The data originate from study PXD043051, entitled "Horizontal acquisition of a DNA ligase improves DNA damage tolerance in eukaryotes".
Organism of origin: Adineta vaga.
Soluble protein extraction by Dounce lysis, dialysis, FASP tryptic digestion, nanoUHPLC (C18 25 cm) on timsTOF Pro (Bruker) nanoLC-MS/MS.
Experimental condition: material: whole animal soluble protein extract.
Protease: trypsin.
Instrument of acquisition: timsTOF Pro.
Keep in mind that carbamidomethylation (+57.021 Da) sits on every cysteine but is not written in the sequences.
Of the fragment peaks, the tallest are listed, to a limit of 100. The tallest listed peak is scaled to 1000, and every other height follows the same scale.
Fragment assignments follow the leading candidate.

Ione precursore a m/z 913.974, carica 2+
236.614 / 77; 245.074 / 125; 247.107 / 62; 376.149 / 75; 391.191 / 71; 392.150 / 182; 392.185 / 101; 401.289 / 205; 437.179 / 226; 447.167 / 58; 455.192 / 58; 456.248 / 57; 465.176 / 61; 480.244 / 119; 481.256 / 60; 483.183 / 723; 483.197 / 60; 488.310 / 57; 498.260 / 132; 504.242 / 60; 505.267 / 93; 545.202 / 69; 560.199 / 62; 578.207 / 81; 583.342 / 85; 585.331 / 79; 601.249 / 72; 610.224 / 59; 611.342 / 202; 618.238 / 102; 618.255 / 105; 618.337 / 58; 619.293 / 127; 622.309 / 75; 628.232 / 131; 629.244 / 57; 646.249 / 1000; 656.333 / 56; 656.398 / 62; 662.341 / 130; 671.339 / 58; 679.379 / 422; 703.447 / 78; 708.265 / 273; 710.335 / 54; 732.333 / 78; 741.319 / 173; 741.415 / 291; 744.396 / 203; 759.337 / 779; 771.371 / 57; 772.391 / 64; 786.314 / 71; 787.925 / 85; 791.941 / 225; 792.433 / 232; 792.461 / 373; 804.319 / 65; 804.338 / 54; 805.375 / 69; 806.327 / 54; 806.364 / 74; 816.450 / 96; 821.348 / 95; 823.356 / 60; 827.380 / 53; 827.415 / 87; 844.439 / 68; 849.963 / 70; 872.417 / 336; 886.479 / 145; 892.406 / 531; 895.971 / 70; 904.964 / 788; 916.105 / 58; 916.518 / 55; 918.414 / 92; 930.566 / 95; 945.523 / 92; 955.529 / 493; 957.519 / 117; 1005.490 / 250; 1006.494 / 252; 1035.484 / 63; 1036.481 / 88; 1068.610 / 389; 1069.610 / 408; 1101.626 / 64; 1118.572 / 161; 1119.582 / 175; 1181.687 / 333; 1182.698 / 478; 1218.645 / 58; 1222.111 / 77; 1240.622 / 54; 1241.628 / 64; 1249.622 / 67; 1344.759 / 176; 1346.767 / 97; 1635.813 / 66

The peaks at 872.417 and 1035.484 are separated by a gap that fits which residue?
The two peaks differ by 163.067; this matches tyrosine (Y), residue mass 163.063.

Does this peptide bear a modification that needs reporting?
No, none.

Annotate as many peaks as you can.
- y3 +LLR, 401.289
- y5 +YD, 679.379
- y6 +I, 792.461
- y7 +Y, 955.529
- y8 +L, 1068.610
- y9 +L, 1181.687
- y10 +Y, 1344.759
- y11(2+) +H, 741.415
- y12(2+) +T, 791.941
- b2 +ED, 245.074
- b4 +TH, 483.183
- b5 +Y, 646.249
- b6 +L, 759.337
- b7 +L, 872.417
- b8 +Y, 1035.484
- y5-17, 662.341
- b4-18, 465.176
- b5-18, 628.232
- b6-18, 741.319
- a4, 455.192
- a5, 618.255
- precursor-18(2+), 904.964
- internal IYD, 392.185
- internal IYDL, 505.267
- y8 M+1, 1069.610
- y9 M+1, 1182.698

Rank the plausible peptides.
EDTHYLLYIYDLLR
Confidence: 99%
Further peaks fit a co-eluting peptide: DEFANMLISWDIDEK, charge 2, m/z 913.42; its peaks: y5 619.293, b6 708.265, y6 805.375, b7 821.348, y7 892.406, y8 1005.490, y9 1118.572, y10 1249.622